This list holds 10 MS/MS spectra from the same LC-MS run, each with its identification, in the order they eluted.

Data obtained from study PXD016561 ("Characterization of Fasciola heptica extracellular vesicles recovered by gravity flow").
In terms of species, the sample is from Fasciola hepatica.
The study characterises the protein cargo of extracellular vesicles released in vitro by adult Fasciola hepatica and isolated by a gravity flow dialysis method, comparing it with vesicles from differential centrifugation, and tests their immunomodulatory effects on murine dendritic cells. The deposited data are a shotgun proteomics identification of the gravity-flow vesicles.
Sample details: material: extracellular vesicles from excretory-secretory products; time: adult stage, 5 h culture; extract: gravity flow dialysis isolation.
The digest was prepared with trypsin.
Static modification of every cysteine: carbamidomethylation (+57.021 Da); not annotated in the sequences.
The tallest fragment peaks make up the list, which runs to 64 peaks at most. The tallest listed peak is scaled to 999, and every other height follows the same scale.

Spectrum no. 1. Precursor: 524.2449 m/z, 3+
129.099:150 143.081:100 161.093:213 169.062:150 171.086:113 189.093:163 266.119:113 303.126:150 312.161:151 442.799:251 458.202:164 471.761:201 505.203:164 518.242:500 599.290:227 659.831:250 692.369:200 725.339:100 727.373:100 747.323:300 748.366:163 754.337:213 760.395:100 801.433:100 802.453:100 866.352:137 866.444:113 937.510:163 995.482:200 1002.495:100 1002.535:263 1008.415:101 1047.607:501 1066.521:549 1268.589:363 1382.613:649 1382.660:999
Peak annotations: 866.44 = y(7)+; 995.48 = y(8)+ +E; 1066.52 = y(9)+ +A; 599.29 = y(10)++ +M; 1268.59 = y(11)+ +A; 1382.66 = y(12)+ +N; 303.13 = b(3)+ +STN; 505.20 = b(5)+ +AM; 748.37 = y(6)-NH3+; 161.09 = a(2)+; 518.24 = precursor-H2O+++
Best hit: STNAMAETM[+15.9949]KDVTR
Match confidence: very likely, 90%
Not ruled out: -
Formula: C61H107N19O25S2
Taxon: Fasciola hepatica
Residues whose order the peaks leave open: S1-T2, T8-R14

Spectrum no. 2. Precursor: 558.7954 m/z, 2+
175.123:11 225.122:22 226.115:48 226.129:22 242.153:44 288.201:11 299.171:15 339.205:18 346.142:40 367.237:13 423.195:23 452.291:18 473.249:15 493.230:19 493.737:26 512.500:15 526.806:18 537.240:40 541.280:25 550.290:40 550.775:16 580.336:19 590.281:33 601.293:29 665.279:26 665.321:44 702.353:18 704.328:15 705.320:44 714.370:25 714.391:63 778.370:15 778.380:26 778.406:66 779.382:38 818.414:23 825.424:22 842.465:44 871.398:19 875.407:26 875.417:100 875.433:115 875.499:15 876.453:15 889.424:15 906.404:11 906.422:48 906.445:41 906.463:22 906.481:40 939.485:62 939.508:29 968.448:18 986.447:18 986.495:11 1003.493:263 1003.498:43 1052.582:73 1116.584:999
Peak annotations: 423.20 = y(3)+ +TM[+15.9949]R; 537.24 = y(4)+ +N; 778.38 = y(6)+ +LQ; 906.45 = y(7)+ +Q; 1003.50 = y(8)+ +P; 339.21 = b(3)+ +IPQ; 452.29 = b(4)+ +L; 580.34 = b(5)+ +Q; 889.42 = y(7)-NH3+; 493.74 = y(8)-NH3++; 778.41 = b(7)-NH3+; 550.29 = precursor-NH3++; 1116.58 = precursor+
Best hit: IPQLQNTM[+15.9949]R
Match confidence: very likely, 90%
Not ruled out: -
Formula: C46H81N15O15S
Taxon: Fasciola hepatica
Residues whose order the peaks leave open: T7-R9

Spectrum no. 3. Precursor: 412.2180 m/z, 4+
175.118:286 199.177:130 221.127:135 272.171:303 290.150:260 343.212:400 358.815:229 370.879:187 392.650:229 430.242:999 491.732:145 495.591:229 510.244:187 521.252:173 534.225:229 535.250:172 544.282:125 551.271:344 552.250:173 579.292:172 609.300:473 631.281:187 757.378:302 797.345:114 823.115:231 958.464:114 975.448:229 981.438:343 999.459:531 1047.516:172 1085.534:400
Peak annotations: 175.12 = y(1)+ +R; 272.17 = y(2)+ +P; 343.21 = y(3)+ +A; 430.24 = y(4)+ +S; 757.38 = b(7)+; 1085.53 = b(11)-H2O+
Best hit: TDKPPAFTTSGISAPR
Match confidence: very likely, 90%
Not ruled out: -
Formula: C72H116N20O24
Taxon: Fasciola hepatica
Residues whose order the peaks leave open: T1-F7, T8-I12

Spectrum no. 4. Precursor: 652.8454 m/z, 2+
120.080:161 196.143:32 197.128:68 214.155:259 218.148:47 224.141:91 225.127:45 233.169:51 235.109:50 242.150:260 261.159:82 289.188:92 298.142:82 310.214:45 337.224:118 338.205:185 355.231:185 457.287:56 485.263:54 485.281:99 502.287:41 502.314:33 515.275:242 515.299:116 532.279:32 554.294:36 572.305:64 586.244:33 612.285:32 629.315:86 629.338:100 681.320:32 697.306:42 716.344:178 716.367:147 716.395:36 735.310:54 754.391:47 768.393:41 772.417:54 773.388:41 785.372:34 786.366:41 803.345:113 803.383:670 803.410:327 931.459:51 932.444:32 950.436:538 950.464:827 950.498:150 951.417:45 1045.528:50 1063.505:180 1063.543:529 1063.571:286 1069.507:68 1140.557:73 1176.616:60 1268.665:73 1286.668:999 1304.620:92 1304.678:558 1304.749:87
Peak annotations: 218.15 = y(2)+ +AK; 289.19 = y(3)+ +A; 515.28 = y(5)+ +PE; 629.32 = y(6)+ +N; 716.37 = y(7)+ +S; 803.38 = y(8)+ +S; 950.46 = y(9)+ +F; 1063.54 = y(10)+ +L; 532.28 = y(10)++; 1176.62 = y(11)+ +L; 242.15 = b(2)+ +QL; 355.23 = b(3)+ +L; 785.37 = y(8)-H2O+; 786.37 = y(8)-NH3+; 932.44 = y(9)-H2O+; 1045.53 = y(10)-H2O+; 224.14 = b(2)-H2O+; 225.13 = b(2)-NH3+; 337.22 = b(3)-H2O+; 338.21 = b(3)-NH3+; 485.28 = b(4)-NH3+; 572.31 = b(5)-NH3+; 773.39 = b(7)-NH3+; 1140.56 = b(11)-H2O+; 214.16 = a(2)+; 1304.68 = precursor+; 235.11 = FS internal; 261.16 = LF internal; 120.08 = imm(F)
Best hit: QLLFSSNPEAAK
Match confidence: near certain, 99%
Not ruled out: -
Formula: C58H93N15O19
Taxon: Fasciola hepatica
Residues whose order the peaks leave open: P8-E9, A11-K12

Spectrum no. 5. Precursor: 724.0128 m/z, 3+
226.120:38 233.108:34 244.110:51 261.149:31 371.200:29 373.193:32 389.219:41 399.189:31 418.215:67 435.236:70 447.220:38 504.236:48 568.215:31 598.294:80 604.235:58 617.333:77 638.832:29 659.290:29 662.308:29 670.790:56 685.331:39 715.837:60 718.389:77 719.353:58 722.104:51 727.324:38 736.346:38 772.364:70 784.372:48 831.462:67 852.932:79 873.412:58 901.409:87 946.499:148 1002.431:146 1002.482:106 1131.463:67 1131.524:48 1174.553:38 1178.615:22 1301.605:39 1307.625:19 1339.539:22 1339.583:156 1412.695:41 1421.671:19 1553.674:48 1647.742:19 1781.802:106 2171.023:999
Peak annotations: 389.22 = y(3)+ +QNK; 504.24 = y(4)+ +D; 617.33 = y(5)+ +I; 718.39 = y(6)+ +T; 831.46 = y(7)+ +I; 946.50 = y(8)+ +D; 604.24 = b(5)+; 1339.58 = b(11)+; 1553.67 = b(13)+ +IT; 1781.80 = b(15)+ +ID; 244.11 = y(4)-NH3++
Best hit: YDSTHGRFPYDITIDQNK
Match confidence: very likely, 90%
Not ruled out: -
Formula: C96H140N26O32
Taxon: Fasciola hepatica
Residues whose order the peaks leave open: Y1-H5, G6-Y10, Q16-K18
Probably mixed in: FGLETESSYPYR (2+, m/z 724.84): 435.24 = y(3)+; 685.33 = y(5)+; 772.36 = y(6)+; 901.41 = y(7)+; 1301.61 = y(11)+

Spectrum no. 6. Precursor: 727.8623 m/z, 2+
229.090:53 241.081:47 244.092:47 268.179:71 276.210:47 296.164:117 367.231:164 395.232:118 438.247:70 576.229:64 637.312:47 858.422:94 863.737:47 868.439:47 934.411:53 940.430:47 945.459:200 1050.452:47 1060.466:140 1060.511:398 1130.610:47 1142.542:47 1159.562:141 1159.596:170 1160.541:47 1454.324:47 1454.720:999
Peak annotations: 858.42 = y(7)+; 945.46 = y(8)+ +S; 1060.51 = y(9)+ +D; 1159.56 = y(10)+ +V; 296.16 = b(3)+ +[-17.0265]-QAI; 395.23 = b(4)+ +V; 1142.54 = y(10)-NH3+; 1454.72 = precursor+
Best hit: [-17.0265]-QAIVDSSFDAYKK
Match confidence: very likely, 90%
Not ruled out: -
Formula: C66H99N15O22
Residues whose order the peaks leave open: Q1-I3, S7-K13

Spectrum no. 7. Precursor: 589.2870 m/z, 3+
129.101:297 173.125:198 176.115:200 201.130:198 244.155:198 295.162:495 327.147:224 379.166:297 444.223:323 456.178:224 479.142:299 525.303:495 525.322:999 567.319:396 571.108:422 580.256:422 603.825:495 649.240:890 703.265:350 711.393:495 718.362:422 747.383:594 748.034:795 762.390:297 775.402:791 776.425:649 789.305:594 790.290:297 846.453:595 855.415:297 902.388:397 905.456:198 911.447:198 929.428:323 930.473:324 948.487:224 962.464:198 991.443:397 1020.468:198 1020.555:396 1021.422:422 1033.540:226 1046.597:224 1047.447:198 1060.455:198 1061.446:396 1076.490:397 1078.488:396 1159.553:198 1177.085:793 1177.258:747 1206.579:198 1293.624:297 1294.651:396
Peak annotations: 295.16 = y(5)++; 775.40 = y(7)+ +SV; 846.45 = y(8)+ +A; 479.14 = b(4)+; 649.24 = b(6)+ +GI; 991.44 = b(10)+; 703.27 = b(7)-NH3+; 789.31 = b(8)-H2O+; 790.29 = b(8)-NH3+; 902.39 = b(9)-H2O+; 1060.46 = b(11)-H2O+; 1061.45 = b(11)-NH3+
Best hit: GNM[+15.9949]CGIASLASVPM[+15.9949]VAR
Match confidence: very likely, 90%
Not ruled out: -
Formula: C71H124N22O24S3
Residues whose order the peaks leave open: G1-C4, G5-I6, A7-L9, S11-V12, P13-R17

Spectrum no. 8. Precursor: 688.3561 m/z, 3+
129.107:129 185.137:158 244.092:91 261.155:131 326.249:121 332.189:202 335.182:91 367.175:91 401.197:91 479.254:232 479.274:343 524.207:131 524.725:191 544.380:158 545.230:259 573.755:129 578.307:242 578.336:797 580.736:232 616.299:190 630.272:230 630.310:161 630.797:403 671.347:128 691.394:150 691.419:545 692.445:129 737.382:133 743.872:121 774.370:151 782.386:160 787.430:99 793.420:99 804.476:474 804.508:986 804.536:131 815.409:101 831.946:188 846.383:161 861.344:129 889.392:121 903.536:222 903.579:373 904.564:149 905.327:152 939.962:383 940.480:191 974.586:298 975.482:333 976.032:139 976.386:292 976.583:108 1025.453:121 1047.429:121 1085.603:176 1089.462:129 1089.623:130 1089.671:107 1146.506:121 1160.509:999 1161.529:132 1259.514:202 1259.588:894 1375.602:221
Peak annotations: 261.16 = y(2)+ +NK; 332.19 = y(3)+ +A; 479.25 = y(4)+ +F; 578.34 = y(5)+ +V; 691.42 = y(6)+ +L; 804.51 = y(7)+ +I; 903.58 = y(8)+ +V; 974.59 = y(9)+ +A; 1089.62 = y(10)+ +D; 939.96 = y(16)++; 975.48 = y(17)++ +A; 846.38 = b(7)+; 1089.46 = b(9)+ +QD; 545.23 = b(9)++; 1160.51 = b(10)+ +A; 1259.59 = b(11)+ +V; 244.09 = QD internal
Best hit: IANDREM[+15.9949]QDAVILVFANK
Match confidence: near certain, 99%
Not ruled out: -
Formula: C89H147N25O29S
Taxon: Fasciola hepatica
Residues whose order the peaks leave open: N3-M7, N17-K18

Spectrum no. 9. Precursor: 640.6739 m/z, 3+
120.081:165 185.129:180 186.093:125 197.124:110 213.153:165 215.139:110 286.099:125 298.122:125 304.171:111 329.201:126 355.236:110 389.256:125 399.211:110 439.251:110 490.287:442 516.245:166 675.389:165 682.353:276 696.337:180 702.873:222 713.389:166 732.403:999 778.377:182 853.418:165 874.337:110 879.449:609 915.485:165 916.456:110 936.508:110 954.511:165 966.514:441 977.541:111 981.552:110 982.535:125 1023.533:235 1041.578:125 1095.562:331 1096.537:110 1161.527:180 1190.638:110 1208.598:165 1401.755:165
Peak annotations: 389.26 = y(3)+ +TIR; 675.39 = y(6)+ +NAT; 732.40 = y(7)+ +G; 966.51 = y(9)+ +SF; 1095.56 = y(10)+ +E; 702.87 = y(13)++ +PVL; 954.51 = b(9)+; 1041.58 = b(10)+ +S; 1190.64 = y(11)-H2O+; 936.51 = b(9)-H2O+; 1023.53 = b(10)-H2O+; 120.08 = imm(F)
Best hit: VLDSTPVLESFGNATTIR
Match confidence: very likely, 90%
Not ruled out: -
Formula: C84H138N22O29
Taxon: Fasciola hepatica
Residues whose order the peaks leave open: V1-T5, P6-L8, N13-T15, T16-R18

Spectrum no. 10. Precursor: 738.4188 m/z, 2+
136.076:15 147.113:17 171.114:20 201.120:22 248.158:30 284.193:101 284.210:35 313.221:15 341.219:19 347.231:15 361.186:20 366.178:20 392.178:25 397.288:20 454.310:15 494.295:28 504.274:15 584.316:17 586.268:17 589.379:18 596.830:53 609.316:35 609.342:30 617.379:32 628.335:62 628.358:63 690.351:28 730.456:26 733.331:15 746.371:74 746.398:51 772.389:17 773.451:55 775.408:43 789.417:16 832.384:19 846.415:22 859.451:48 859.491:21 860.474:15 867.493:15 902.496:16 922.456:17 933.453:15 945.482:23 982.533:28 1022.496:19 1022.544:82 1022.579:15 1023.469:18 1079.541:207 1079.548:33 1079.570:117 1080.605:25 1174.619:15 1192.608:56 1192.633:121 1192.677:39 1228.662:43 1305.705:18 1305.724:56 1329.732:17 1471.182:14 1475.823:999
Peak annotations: 147.11 = y(1)+ +K; 248.16 = y(2)+ +T; 347.23 = y(3)+ +V; 494.30 = y(4)+ +F; 609.32 = y(5)+ +D; 746.37 = y(6)+ +H; 859.45 = y(7)+ +I; 1022.54 = y(8)+ +Y; 1079.55 = y(9)+ +G; 1192.63 = y(10)+ +L; 596.83 = y(10)++; 1305.72 = y(11)+ +I; 171.11 = b(2)+ +GL; 284.19 = b(3)+ +I; 397.29 = b(4)+ +L; 454.31 = b(5)+ +G; 730.46 = b(7)+ +YI; 867.49 = b(8)+ +H; 982.53 = b(9)+ +D; 1228.66 = b(11)+ +FV; 1329.73 = b(12)+ +T; 1174.62 = y(10)-H2O+; 1475.82 = precursor+; 366.18 = IHD internal; 136.08 = imm(Y)
Best hit: GLILGYIHDFVTK
Match confidence: near certain, 99%
Not ruled out: -
Formula: C71H110N16O18
Taxon: Fasciola hepatica
Residues whose order the peaks leave open: G1-L2